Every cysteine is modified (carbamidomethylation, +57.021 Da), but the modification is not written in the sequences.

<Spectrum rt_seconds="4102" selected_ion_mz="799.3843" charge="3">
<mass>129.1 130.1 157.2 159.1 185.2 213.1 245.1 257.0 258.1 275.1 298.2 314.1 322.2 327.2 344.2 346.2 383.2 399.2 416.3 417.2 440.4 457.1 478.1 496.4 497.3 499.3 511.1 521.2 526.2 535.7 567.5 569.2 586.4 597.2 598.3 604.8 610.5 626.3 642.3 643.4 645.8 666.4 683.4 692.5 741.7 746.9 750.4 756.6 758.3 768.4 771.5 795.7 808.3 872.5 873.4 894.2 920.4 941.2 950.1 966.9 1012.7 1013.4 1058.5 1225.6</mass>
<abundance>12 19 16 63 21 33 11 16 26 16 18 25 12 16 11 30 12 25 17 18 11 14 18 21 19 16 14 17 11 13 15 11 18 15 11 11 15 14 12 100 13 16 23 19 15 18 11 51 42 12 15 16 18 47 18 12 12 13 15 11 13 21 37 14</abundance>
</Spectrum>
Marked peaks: 275.1 y2; 346.2 y3; 417.2 y4; 643.4 y6; 322.2 y6^2; 758.3 y7; 872.5 y8; 1058.5 y9; 586.4 y10^2; 692.5 y12^2; 185.2 b2; 314.1 b3; 1013.4 b10; 1225.6 b12; 129.1 y1-18; 157.2 a2; 399.2 y4-18 or a4; 683.4 b7 or y12-18^2; 159.1 imm. W; 873.4 y8 iso1
Best match: LAELNAASENPDLWNDPEAAQK
Confidence: firm
Modifications: none | Bonds covered: 11 of 21 | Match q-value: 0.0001 | Protein: Peptide chain release factor 2 (prfB, A0AAX3W9U9) | Location: 32-53 | Order taken from the database: L1-A2, L4-N10, P11-D12, P17-E18, Q21-K22

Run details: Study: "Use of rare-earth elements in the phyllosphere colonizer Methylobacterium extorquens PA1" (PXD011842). In terms of species, the sample is from Methylorubrum extorquens PA1. Recorded for this sample: strain: PA1; material: bacterial cells. The protease here was trypsin. Instrument and fragmentation method: Orbitrap Fusion, HCD. Fragments were measured at unit resolution, so match them within 0.5 m/z.